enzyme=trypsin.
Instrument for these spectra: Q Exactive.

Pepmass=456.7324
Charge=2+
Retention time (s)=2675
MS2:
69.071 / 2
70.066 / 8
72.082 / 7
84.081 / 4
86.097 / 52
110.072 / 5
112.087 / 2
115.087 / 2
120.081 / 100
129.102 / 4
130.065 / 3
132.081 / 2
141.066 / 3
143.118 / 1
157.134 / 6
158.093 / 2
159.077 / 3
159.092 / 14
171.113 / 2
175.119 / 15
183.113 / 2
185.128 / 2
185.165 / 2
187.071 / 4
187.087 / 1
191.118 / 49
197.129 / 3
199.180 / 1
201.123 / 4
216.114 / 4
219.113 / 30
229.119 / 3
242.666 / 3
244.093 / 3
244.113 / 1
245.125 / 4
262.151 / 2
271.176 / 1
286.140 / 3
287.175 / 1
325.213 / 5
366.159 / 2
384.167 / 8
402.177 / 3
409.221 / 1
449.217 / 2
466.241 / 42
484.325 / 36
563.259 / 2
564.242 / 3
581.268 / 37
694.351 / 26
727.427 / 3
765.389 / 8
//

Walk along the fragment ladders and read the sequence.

The precursor, m/z 456.7324 with charge state 2+, has neutral mass 911.450 Da.

We read the y series from the C-terminus, starting from water plus a proton (19.018):
y1 175.119: +156.101 = R
y2 262.151: +87.032 = S
y3 409.221: +147.070 = F
y4 466.241: +57.020 = G
y5 581.268: +115.027 = D
y6 694.351: +113.083 = L/I
y7 765.389: +71.038 = A
The whole peptide (MH+) lies 147.07 above the last y ion, matching F

FAIDGFSR matches; calculated mass 911.450 Da. Telling L from I takes more than these masses.

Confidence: very strong
Annotation:
* 86.097 = imm(L/I)
* 112.087 = imm(R-NH3)
* 120.081 = imm(F)
* 157.134 = int AI-CO
* 158.093 = y1-NH3
* 175.119 = y1
* 185.128 = int AI
* 191.118 = a2
* 201.123 = int ID-CO
* 219.113 = b2
* 229.119 = int ID
* 245.125 = y2-NH3
* 262.151 = y2
* 286.140 = int IDG
* 409.221 = y3
* 449.217 = y4-NH3
* 466.241 = y4
* 563.259 = y5-H2O
* 564.242 = y5-NH3
* 581.268 = y5
* 694.351 = y6
* 765.389 = y7